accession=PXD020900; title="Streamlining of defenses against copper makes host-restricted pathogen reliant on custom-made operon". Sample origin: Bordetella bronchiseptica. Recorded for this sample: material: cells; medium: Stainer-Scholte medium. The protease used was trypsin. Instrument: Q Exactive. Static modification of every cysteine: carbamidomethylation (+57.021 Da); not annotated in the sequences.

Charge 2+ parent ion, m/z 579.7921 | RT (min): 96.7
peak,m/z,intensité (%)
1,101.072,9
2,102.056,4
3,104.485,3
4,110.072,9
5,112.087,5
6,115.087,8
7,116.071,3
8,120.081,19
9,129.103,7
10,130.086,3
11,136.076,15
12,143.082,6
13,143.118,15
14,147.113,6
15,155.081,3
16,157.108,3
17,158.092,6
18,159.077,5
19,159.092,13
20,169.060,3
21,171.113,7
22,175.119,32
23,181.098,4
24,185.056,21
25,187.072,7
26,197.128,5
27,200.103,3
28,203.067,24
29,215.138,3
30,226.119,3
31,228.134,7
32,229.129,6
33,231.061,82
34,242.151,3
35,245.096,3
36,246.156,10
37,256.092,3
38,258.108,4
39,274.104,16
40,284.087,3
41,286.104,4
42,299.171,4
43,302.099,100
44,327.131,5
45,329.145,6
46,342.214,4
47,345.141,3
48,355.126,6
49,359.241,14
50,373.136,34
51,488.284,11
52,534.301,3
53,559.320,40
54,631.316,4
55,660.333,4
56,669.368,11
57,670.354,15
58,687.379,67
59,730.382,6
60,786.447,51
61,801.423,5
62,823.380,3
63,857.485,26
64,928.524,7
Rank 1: DDAAVQAELAR, 0.99
PTMs: none
Precursor error: +1.7 ppm
Matched intensity: 81%
Bond coverage: 9 of 10
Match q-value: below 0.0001
Species: Bordetella bronchiseptica
Observed mass: 1157.570 Da
Residues whose order the peaks leave open: none
Marked peaks: 175.119 is y1 | 246.156 is y2 | 359.241 is y3 | 488.284 is y4 | 559.320 is y5 | 687.379 is y6 | 786.447 is y7 | 857.485 is y8 | 928.524 is y9 | 231.061 is b2 | 302.099 is b3 | 373.136 is b4 | 157.108 is y1-H2O | 158.092 is y1-NH3 | 229.129 is y2-NH3 | 342.214 is y3-NH3 | 669.368 is y6-H2O | 670.354 is y6-NH3 | 284.087 is b3-H2O | 355.126 is b4-H2O | 203.067 is a2 | 274.104 is a3 | 345.141 is a4 | 115.087 is internal-AA-CO | 143.082 is internal-AA | 143.118 is internal-AV-CO | 159.077 is internal-DA-CO | 171.113 is internal-AV | 187.072 is internal-DA | 200.103 is internal-QA | 228.134 is internal-VQ | 242.151 is internal-AAV | 258.108 is internal-DAA | 299.171 is internal-AVQ | 329.145 is internal-QAE | 101.072 is immonium Q | 102.056 is immonium E | 112.087 is immonium R-NH3